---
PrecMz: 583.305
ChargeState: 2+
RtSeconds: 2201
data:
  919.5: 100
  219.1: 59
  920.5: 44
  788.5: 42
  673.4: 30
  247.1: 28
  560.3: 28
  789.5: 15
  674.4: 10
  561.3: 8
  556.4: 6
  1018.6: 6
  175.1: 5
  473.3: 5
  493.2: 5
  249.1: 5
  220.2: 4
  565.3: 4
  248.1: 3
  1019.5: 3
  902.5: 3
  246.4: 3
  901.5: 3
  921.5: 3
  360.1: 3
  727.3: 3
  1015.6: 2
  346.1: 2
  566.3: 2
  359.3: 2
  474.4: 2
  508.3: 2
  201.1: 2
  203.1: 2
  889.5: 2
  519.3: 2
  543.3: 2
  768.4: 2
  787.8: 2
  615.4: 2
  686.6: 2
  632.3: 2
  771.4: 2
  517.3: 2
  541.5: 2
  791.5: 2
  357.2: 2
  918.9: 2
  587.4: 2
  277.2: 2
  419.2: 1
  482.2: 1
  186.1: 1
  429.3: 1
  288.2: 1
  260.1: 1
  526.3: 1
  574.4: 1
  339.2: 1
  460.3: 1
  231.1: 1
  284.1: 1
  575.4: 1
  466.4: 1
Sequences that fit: {"FVMDISNALR": "very strong"}
Modifications: none | Chemical formula: C51H84N14O15S | Intensity explained: 82% | Stretches of unproven order: A8-L9
Matched peaks:
* 175.1 = y1
* 359.3 = y3
* 473.3 = y4
* 560.3 = y5
* 673.4 = y6
* 788.5 = y7
* 919.5 = y8
* 1018.6 = y9
* 247.1 = b2
* 493.2 = b4
* 901.5 = y8-H2O
* 902.5 = y8-NH3
* 360.1 = b3-H2O
* 219.1 = a2
* 474.4 = y4 13C
* 561.3 = y5 13C
* 674.4 = y6 13C
* 789.5 = y7 13C
* 920.5 = y8 13C
* 1019.5 = y9 13C

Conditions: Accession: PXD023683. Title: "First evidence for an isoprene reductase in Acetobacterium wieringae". Conditions of this sample: organism: enrichment culture (Acetobacterium wieringae and Comamonas sp.); material: cells; medium: H2/bicarbonate minimal medium; treatment: no isoprene; time: 10 days. Digestion was done with trypsin. Which instrument and fragmentation? Orbitrap Fusion Lumos and HCD. Expect fragment mass errors of up to 0.5 m/z.